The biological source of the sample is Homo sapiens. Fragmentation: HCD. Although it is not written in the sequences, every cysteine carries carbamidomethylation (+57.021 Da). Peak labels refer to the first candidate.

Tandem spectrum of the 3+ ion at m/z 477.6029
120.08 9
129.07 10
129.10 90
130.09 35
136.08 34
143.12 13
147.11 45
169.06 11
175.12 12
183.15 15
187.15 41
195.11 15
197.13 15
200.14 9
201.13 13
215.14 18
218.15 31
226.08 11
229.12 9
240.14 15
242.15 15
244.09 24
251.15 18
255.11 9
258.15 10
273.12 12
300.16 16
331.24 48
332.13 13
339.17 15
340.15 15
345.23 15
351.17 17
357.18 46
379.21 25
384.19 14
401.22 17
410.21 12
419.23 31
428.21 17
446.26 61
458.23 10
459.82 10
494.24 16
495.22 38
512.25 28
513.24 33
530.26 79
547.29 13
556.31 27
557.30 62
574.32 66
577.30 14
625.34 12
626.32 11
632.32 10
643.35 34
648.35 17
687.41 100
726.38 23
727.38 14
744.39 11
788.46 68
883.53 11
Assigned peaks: 147.11 (y1); 218.15 (y2); 331.24 (y3); 446.26 (y4); 574.32 (y5); 687.41 (y6); 788.46 (y7); 258.15 (b2); 530.26 (b5); 643.35 (b6); 744.39 (b7); 129.10 (y1-H2O); 130.09 (y1-NH3); 200.14 (y2-H2O); 201.13 (y2-NH3); 556.31 (y5-H2O); 557.30 (y5-NH3); 883.53 (y8-H2O); 240.14 (b2-H2O); 512.25 (b5-H2O); 513.24 (b5-NH3); 625.34 (b6-H2O); 626.32 (b6-NH3); 726.38 (b7-H2O); 187.15 (int(LT-CO)); 197.13 (int(LT-H2O)); 215.14 (int(LT)); 229.12 (int(DL)); 242.15 (int(QL)); 244.09 (int(QD)); 255.11 (int(GSQ-H2O)); 273.12 (int(GSQ)); 300.16 (int(DLA)); 357.18 (int(LQD)); 458.23 (int(TLQD))
Best match: KEGSQLTLQDLAK (99%)
Elemental formula: C61H107N17O22
Error: +6.4 ppm
Explained intensity: 71%
Bond coverage: 9 of 12
Source protein: Glutathione hydrolase 5 proenzyme (GGT5, P36269)
Location: 250-262
Order not shown by the fragments: K1-E2, G3-Q5